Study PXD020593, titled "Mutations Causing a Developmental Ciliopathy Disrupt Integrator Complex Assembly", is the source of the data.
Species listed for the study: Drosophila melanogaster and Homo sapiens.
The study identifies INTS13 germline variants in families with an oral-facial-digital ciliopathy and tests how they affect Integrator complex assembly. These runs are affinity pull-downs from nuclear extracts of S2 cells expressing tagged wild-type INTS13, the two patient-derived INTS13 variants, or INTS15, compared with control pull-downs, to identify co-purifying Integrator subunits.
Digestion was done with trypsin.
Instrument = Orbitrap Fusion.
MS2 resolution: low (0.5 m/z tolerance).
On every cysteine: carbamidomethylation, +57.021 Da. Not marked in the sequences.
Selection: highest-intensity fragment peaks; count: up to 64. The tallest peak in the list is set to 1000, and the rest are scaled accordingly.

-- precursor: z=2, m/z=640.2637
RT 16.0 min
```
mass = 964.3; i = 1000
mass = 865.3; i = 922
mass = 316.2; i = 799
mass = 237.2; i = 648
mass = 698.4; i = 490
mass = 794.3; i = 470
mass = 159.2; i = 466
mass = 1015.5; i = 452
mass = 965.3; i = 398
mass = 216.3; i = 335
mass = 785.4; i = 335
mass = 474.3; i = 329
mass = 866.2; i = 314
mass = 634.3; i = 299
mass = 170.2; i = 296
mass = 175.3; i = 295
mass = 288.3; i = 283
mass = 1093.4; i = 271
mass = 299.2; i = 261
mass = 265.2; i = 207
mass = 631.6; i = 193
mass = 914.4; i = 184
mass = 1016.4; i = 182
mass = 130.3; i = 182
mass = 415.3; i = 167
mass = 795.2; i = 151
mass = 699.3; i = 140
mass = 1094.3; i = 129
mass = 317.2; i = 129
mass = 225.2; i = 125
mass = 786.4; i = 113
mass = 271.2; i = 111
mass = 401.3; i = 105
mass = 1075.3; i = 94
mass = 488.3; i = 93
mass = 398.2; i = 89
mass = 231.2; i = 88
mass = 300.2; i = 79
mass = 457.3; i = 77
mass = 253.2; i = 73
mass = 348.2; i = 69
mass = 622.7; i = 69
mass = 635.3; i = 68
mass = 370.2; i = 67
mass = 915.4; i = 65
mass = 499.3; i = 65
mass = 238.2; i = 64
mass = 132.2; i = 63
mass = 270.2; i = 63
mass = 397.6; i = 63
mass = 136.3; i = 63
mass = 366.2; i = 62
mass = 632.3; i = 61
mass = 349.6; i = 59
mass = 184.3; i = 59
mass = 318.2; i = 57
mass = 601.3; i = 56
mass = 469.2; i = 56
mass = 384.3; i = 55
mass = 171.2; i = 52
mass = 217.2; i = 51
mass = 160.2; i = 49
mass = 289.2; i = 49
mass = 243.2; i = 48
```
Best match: WEVACCPSDR, probability 99%
Chemical formula: C52H78N16O18S2 | Monoisotopic mass: 1278.5121 Da | Mass error: +0.6 ppm | Explained intensity: 48% | Backbone bonds with an ion: 7 of 9 | From protein: DNA topoisomerase 2 (Top2, P15348) | Residues: 278-287 | Protein's organism: Drosophila melanogaster | Residues whose order the peaks leave open: P7-D9
Peak identities: y1 (175.3) | a2 (288.3) | b2 (316.2) | b3 (415.3) | y4-NH3 (457.3) | y4 (474.3) | prec-H2O 2+ (631.6) | y5 (634.3) | y5 M+1 (635.3) | y6 (794.3) | y6 M+1 (795.2) | y7 (865.3) | y7 M+1 (866.2) | y8 (964.3) | y8 M+1 (965.3) | y9 (1093.4) | y9 M+1 (1094.3)